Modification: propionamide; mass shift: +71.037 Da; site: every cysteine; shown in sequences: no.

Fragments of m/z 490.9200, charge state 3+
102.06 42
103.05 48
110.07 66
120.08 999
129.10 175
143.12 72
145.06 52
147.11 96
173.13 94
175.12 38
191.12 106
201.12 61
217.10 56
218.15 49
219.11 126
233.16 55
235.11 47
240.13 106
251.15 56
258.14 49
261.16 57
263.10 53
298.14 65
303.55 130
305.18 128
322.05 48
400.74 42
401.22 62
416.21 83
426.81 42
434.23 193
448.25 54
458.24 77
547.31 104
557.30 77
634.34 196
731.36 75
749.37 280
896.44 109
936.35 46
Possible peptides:
#1 GSIFAVFDSIESAK, 0.99
Molecular formula: C67H103N15O22
Precursor mass error: -1.4 ppm
Intensity explained: 79%
Backbone bonds with an ion: 10 of 13
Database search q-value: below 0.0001
Taxon: Bos taurus
Interpreted peaks: immonium E 102.06 | immonium F 120.08 | y1-H2O 129.10 | b2 145.06 | y1 147.11 | internal-FA-CO 191.12 | y2-NH3 201.12 | y2 218.15 | internal-FA 219.11 | internal-IF-CO 233.16 | internal-FD-CO 235.11 | b3-H2O 240.13 | b3 258.14 | internal-IF 261.16 | internal-FD 263.10 | y3 305.18 | y4-H2O 416.21 | y4 434.23 | b5-H2O 458.24 | y5 547.31 | b6-H2O 557.30 | y6 634.34 | y7-H2O 731.36 | y7 749.37 | y8 896.44

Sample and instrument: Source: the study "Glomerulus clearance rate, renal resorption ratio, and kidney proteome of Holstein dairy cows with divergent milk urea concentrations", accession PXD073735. The sample was prepared from Bos taurus. Recorded for this sample: strain: German Holstein; material: kidney cortex and medulla; medium: total mixed ration, 15% crude protein. The protease here was trypsin. Recorded on Q Exactive HF.